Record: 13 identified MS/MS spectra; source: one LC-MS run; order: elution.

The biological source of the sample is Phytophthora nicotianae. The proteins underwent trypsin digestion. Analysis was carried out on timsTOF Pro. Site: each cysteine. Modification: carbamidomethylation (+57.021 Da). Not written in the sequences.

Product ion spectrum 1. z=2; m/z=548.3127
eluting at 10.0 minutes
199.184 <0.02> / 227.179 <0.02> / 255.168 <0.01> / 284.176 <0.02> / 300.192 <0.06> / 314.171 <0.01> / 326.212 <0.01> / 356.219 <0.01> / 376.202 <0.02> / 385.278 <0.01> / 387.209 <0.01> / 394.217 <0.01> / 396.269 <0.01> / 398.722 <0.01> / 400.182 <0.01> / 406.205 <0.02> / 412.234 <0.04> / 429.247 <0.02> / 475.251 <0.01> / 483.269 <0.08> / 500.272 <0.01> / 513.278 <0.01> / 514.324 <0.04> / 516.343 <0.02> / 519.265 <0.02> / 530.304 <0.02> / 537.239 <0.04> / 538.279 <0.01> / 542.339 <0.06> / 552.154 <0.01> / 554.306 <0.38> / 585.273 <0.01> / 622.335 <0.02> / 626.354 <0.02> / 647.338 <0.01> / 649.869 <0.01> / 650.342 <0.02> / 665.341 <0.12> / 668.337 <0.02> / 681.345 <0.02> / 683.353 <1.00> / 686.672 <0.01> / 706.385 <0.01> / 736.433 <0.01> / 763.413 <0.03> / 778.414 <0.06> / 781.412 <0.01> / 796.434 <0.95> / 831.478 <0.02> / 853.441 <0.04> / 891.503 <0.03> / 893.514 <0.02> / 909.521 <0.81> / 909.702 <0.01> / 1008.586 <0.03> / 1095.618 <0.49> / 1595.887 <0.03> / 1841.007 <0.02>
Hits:
  SVLIEAAQHK - firm, 99%
Formula: C48H82N14O15
Bond coverage: 9 of 9
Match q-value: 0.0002
Precursor neutral mass: 1094.611 Da
Marked peaks: y2 (284.176), y3 (412.234), y4 (483.269), y5 (554.306), y6 (683.353), y7 (796.434), y7^2+ (398.722), y8 (909.521), y9 (1008.586), b3 (300.192), b9^2+ (475.251), y6-H2O (665.341), y7-H2O (778.414), y8-H2O (891.503), p (1095.618), internal IEA (314.171), internal LIE (356.219), internal EAAQ (400.182)

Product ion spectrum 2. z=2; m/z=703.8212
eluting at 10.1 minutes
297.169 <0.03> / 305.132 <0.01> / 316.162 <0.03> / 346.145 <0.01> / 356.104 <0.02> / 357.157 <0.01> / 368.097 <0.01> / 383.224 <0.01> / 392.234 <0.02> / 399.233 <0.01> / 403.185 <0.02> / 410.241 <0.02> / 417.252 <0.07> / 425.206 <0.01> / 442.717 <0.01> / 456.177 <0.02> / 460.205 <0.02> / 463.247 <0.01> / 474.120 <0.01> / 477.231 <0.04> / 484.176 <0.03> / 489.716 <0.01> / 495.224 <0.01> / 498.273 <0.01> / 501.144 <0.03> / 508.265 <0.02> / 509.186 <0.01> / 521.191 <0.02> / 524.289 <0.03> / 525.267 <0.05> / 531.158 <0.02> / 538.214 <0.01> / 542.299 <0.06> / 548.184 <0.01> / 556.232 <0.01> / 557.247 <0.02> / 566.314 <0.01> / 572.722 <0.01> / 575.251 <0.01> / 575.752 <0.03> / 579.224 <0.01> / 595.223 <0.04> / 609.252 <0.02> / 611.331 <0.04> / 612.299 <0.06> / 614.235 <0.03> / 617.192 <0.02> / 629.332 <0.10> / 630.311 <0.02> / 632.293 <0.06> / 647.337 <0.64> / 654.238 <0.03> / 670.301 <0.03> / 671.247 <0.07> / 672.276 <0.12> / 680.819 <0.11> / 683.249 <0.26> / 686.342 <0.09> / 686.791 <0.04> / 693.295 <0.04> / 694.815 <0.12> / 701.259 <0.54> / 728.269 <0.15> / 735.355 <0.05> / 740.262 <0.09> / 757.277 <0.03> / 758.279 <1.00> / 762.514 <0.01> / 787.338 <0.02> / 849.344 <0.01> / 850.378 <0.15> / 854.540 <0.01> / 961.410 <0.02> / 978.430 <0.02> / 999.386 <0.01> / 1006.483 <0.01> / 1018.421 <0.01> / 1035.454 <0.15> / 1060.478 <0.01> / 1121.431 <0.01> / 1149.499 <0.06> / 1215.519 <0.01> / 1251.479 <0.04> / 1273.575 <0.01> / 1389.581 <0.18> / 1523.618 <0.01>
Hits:
  GSINGQDGCTLER - good, 90%
Formula: C54H91N19O23S
Bond coverage: 6 of 12
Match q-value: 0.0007
Precursor neutral mass: 1405.628 Da
Marked peaks: y3 (417.252), y6 (735.355), y7 (850.378), y8 (978.430), y8^2+ (489.716), y9 (1035.454), y10 (1149.499), y10^2+ (575.251), y3-H2O (399.233), y8-NH3 (961.410), y9-NH3 (1018.421), p-H2O^2+ (694.815)

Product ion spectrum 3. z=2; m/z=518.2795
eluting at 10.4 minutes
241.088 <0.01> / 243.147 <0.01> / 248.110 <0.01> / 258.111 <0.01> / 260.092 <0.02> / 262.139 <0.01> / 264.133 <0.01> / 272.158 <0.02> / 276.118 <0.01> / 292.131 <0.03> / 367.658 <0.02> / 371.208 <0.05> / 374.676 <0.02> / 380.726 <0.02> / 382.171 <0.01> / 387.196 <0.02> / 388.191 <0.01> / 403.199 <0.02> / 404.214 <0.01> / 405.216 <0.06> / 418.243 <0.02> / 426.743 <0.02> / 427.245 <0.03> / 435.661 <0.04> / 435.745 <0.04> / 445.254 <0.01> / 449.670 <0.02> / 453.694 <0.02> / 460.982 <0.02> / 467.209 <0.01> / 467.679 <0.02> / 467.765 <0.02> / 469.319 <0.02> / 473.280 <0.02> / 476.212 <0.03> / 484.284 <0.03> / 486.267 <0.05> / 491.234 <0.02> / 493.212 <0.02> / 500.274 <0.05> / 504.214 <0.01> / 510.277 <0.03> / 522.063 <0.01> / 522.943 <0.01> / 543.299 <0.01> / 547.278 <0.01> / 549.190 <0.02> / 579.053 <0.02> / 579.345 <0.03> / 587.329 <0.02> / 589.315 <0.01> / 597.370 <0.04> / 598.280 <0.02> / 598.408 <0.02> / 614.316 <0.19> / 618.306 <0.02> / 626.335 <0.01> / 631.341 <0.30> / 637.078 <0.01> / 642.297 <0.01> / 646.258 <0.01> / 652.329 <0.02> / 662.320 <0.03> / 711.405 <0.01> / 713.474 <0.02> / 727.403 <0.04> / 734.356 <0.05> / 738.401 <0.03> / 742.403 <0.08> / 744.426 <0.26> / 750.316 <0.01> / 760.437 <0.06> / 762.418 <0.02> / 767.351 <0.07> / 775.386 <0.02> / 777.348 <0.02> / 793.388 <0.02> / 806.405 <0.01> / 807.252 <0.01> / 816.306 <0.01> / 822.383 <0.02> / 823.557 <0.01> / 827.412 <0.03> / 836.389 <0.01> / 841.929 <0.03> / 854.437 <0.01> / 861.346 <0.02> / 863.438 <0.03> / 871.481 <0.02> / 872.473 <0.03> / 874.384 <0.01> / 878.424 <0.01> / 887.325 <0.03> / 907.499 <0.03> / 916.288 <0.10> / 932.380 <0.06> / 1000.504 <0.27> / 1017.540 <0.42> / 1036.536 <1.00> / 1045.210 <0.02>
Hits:
  QYIINKQE - good, 95%
Formula: C46H74N12O15
Bond coverage: 5 of 7
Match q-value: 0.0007
Precursor neutral mass: 1034.544 Da
Marked peaks: y2 (276.118), y3 (404.214), y5 (631.341), y6 (744.426), y7 (907.499), b2 (292.131), b3 (405.216), b6 (760.437), b6^2+ (380.726), y2-H2O (258.111), y5-NH3 (614.316), y6-NH3 (727.403), b3-H2O (387.196), b3-NH3 (388.191), b7-NH3 (871.481), b7-H2O^2+ (435.745), a2 (264.133)

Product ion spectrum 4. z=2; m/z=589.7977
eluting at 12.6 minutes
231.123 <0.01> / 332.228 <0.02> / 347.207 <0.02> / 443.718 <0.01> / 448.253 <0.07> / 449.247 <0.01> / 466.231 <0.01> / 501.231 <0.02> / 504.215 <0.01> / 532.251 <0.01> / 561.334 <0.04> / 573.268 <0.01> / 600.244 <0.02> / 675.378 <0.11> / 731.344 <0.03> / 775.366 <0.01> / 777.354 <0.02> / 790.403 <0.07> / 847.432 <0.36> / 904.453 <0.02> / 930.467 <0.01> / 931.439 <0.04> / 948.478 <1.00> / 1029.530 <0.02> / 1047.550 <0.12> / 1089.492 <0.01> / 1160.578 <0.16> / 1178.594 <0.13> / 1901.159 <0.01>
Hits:
  MVTGDNITTAR - firm, 99%
Formula: C47H83N15O18S
Bond coverage: 8 of 10
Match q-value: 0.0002
Precursor neutral mass: 1177.581 Da
Marked peaks: y3 (347.207), y4 (448.253), y5 (561.334), y6 (675.378), y7 (790.403), y8 (847.432), y9 (948.478), y10 (1047.550), b5 (504.215), b7 (731.344), y9-H2O (930.467), y9-NH3^2+ (466.231), y10-H2O (1029.530), b6-H2O (600.244), p (1178.594)

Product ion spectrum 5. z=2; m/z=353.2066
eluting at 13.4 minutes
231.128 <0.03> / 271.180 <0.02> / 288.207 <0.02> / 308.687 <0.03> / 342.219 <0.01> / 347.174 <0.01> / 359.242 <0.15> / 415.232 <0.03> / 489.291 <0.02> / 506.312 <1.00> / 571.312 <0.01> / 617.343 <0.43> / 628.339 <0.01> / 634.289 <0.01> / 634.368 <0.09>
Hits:
  AAGFLAR - good, 90%
Formula: C32H52N10O8
Bond coverage: 3 of 6
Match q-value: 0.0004
Precursor neutral mass: 704.399 Da
Marked peaks: y3 (359.242), y4 (506.312), y6 (634.368), b4 (347.174), y3-NH3 (342.219), y4-NH3 (489.291), y6-NH3 (617.343)

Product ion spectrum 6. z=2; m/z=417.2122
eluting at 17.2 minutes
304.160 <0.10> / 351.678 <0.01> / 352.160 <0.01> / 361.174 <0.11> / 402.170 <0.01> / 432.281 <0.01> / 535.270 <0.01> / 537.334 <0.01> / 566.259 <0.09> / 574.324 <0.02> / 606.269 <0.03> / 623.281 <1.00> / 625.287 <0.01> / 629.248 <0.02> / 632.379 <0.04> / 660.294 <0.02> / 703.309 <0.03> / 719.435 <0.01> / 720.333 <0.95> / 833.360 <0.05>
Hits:
  LPGFDER - firm, 99%
Formula: C37H56N10O12
Bond coverage: 4 of 6
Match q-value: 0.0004
Precursor neutral mass: 832.410 Da
Marked peaks: y2 (304.160), y4 (566.259), y5 (623.281), y6 (720.333), y6-NH3 (703.309), y6-NH3^2+ (352.160)

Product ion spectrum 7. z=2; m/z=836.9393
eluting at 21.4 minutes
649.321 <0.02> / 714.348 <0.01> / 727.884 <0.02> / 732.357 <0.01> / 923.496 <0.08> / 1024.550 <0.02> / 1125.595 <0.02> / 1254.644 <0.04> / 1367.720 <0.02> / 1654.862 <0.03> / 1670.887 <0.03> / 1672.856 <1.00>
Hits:
  AFSLETTPHESVAGVK - good, 90%
Formula: C74H117N19O25
Bond coverage: 7 of 15
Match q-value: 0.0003
Precursor neutral mass: 1671.864 Da
Marked peaks: y9 (923.496), y10 (1024.550), y11 (1125.595), y12 (1254.644), y13 (1367.720), y14^2+ (727.884), b6 (649.321), b14^2+ (714.348), b7-H2O (732.357), p (1672.856)

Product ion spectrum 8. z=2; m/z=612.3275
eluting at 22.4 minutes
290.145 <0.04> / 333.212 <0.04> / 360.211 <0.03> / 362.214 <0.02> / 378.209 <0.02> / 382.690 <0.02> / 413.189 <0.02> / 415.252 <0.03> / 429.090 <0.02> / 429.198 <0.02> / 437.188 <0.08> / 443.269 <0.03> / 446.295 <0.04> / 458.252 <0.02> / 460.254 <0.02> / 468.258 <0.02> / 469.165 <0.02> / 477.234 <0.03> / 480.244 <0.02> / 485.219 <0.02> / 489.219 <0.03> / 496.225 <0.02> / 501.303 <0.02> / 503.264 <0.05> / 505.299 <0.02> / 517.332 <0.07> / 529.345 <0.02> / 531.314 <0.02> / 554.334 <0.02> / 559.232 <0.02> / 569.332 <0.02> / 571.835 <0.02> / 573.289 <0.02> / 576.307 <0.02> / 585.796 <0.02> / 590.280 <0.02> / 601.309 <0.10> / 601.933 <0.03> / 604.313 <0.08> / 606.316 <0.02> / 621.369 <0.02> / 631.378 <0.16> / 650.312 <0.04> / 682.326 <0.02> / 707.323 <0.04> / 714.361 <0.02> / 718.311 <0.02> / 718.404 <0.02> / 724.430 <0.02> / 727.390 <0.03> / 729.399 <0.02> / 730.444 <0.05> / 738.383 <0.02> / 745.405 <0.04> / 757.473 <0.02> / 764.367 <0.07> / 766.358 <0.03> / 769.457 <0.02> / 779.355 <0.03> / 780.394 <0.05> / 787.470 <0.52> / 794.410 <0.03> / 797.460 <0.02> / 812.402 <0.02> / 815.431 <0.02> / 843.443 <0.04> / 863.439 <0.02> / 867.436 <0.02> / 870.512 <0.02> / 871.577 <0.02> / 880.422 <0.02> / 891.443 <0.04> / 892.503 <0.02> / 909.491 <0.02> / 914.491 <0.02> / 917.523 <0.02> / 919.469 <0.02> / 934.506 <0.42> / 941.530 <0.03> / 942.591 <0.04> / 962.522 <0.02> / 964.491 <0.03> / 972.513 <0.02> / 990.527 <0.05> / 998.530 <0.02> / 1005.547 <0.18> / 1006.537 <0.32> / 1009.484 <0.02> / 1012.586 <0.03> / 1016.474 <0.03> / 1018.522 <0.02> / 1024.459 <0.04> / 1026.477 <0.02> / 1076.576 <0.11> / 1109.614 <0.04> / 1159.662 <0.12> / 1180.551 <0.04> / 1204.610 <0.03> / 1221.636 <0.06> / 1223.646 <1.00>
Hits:
  FAAM(+15.99)GVNALVSK - firm, 99%
Formula: C54H90N14O16S
Bond coverage: 10 of 11
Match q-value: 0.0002
Precursor neutral mass: 1222.640 Da
Marked peaks: y3 (333.212), y4 (446.295), y5 (517.332), y6 (631.378), y7 (730.444), y8 (787.470), y9 (934.506), y10 (1005.547), y10^2+ (503.264), y11 (1076.576), b3 (290.145), b4 (437.188), b7 (707.323), b9 (891.443), b10 (990.527), y8-H2O (769.457), y11-CH4SO (1012.586), b8-CH4SO (714.361), b10-H2O (972.513), p (1223.646)

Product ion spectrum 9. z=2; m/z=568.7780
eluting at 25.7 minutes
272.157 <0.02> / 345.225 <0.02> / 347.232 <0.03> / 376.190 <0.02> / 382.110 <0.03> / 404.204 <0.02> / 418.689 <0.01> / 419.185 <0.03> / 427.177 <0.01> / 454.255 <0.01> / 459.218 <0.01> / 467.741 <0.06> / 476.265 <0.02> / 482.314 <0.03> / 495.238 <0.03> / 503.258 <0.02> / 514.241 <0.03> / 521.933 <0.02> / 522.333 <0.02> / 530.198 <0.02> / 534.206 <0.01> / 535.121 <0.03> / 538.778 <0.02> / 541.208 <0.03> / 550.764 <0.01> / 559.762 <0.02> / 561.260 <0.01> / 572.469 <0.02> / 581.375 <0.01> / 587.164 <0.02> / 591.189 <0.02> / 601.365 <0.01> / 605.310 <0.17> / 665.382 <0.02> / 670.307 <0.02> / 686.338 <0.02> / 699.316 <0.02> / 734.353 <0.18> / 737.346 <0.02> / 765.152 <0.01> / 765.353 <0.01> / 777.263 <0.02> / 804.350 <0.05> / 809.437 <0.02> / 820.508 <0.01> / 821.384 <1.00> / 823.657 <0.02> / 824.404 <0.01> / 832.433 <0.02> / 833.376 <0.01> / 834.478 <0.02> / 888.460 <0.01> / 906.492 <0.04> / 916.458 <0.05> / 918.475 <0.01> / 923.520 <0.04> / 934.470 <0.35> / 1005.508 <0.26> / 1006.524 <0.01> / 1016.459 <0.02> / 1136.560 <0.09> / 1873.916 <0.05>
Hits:
  MAISEEMLGR - firm, 99%
Formula: C46H81N13O16S2
Bond coverage: 7 of 9
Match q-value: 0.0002
Precursor neutral mass: 1135.541 Da
Marked peaks: y3 (345.225), y4 (476.265), y5 (605.310), y6 (734.353), y7 (821.384), y8 (934.470), y8^2+ (467.741), y9 (1005.508), y9^2+ (503.258), y8-H2O (916.458)

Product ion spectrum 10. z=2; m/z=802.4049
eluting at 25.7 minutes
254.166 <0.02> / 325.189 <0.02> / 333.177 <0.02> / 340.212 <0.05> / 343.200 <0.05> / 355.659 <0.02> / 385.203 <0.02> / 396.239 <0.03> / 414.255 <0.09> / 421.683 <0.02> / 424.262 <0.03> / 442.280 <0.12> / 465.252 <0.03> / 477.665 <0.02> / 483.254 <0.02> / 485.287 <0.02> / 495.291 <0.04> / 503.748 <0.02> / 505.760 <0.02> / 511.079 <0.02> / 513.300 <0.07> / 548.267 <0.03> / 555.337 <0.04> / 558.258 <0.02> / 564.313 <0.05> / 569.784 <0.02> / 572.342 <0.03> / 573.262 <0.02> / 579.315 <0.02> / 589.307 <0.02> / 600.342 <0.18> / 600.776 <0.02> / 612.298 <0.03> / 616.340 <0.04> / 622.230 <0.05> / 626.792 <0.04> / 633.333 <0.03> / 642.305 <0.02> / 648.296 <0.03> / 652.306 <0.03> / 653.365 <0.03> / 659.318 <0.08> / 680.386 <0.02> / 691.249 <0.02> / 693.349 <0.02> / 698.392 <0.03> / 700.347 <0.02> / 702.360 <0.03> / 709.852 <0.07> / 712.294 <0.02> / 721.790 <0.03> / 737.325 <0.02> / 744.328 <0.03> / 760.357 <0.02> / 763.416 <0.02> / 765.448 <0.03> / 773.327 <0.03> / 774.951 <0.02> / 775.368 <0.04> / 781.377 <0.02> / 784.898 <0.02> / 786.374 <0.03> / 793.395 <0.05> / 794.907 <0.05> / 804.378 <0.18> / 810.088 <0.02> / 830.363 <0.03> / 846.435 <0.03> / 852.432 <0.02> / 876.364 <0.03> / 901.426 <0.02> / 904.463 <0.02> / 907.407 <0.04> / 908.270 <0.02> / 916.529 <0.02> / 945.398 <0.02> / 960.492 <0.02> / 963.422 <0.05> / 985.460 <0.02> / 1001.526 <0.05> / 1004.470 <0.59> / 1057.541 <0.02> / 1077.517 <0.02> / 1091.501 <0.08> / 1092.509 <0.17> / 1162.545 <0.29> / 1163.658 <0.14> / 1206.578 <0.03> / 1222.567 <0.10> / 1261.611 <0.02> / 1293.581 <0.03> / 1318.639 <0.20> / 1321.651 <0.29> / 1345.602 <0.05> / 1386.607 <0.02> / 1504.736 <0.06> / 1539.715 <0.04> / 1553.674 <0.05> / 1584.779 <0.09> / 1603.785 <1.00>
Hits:
  VSVGVASPPDFGSAGEK - firm, 99%
Formula: C70H110N18O25
Bond coverage: 9 of 16
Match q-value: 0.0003
Precursor neutral mass: 1602.795 Da
Marked peaks: y3 (333.177), y6 (548.267), y9 (907.407), y10 (1004.470), y11 (1091.501), y12 (1162.545), y13 (1261.611), y14 (1318.639), y16 (1504.736), b4 (343.200), b6 (513.300), b7 (600.342), y12-NH3^2+ (573.262), y15-H2O^2+ (700.347), b4-H2O (325.189), b5-H2O (424.262), b6-H2O (495.291), a7 (572.342), p-H2O^2+ (793.395)

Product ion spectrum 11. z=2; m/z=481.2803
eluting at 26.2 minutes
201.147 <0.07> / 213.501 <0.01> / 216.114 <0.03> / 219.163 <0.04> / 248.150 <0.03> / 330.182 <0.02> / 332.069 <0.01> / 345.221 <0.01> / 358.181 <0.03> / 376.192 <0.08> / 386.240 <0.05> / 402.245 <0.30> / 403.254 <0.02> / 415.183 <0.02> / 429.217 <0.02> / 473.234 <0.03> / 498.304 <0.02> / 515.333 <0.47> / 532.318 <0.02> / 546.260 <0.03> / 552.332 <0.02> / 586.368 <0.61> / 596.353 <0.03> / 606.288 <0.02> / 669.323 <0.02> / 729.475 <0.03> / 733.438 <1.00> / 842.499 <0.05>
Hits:
  EVFAIGAVR - firm, 99%
Formula: C44H72N12O12
Bond coverage: 5 of 8
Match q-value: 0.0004
Precursor neutral mass: 960.546 Da
Marked peaks: y3 (345.221), y4 (402.245), y5 (515.333), y6 (586.368), y7 (733.438), b3 (376.192), y5-NH3 (498.304), b3-H2O (358.181), b4-H2O (429.217)

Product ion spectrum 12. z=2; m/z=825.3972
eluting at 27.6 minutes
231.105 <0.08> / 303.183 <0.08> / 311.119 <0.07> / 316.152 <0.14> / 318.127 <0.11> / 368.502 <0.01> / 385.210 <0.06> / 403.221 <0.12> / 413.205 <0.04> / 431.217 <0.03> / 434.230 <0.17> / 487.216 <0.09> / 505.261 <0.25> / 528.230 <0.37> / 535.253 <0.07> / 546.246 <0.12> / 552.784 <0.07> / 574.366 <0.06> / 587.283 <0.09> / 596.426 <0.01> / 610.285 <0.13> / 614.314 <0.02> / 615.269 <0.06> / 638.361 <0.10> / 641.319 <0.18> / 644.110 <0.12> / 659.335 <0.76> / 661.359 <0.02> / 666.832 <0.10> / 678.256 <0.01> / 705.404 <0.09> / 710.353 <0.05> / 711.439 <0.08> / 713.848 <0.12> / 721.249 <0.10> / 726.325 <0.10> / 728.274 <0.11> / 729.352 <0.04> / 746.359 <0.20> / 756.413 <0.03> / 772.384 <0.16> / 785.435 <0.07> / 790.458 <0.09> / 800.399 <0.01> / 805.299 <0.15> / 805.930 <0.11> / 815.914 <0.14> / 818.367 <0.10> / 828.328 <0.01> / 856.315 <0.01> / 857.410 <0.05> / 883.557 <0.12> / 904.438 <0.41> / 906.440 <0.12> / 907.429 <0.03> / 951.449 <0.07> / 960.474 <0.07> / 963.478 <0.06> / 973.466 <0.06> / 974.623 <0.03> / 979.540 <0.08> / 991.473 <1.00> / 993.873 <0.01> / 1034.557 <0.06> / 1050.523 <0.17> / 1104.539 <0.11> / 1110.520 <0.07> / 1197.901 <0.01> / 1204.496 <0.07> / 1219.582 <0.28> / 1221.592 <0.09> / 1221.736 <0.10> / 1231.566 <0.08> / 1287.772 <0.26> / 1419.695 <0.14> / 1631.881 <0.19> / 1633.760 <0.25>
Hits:
  ETSIDLSGDNLAMQR - firm, 99%
Formula: C66H112N20O27S
Bond coverage: 8 of 14
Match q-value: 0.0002
Precursor neutral mass: 1648.780 Da
Marked peaks: y2 (303.183), y4 (505.261), y8 (904.438), y9 (991.473), y10 (1104.539), y10^2+ (552.784), y11 (1219.582), y11^2+ (610.285), y12^2+ (666.832), y13 (1419.695), y13^2+ (710.353), b3 (318.127), b4 (431.217), b5 (546.246), b6 (659.335), b7 (746.359), y9-H2O (973.466), b4-H2O (413.205), b5-H2O (528.230), b6-H2O (641.319), a4 (403.221), internal SID (316.152)

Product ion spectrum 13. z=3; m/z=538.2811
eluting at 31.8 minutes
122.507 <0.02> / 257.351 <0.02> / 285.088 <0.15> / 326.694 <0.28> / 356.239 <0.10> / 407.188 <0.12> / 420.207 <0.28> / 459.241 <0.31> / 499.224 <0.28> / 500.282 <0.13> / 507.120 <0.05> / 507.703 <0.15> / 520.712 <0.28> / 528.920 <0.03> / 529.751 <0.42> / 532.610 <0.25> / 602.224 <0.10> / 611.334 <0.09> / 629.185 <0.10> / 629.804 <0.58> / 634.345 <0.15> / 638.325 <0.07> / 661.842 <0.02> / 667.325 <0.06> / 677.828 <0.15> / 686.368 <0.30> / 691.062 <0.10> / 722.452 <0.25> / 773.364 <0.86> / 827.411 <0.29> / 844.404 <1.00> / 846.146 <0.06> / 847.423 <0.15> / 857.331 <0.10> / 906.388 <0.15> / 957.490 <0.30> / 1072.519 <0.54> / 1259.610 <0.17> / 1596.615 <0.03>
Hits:
  LQLWDIAGQEHFR - firm, 99%
Formula: C74H109N21O20
Bond coverage: 6 of 12
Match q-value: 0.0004
Precursor neutral mass: 1611.821 Da
Marked peaks: y3 (459.241), y6 (773.364), y7 (844.404), y8 (957.490), y9 (1072.519), y10^2+ (629.804), y11-NH3^2+ (677.828), b5-H2O (638.325), p-NH3^3+ (532.610)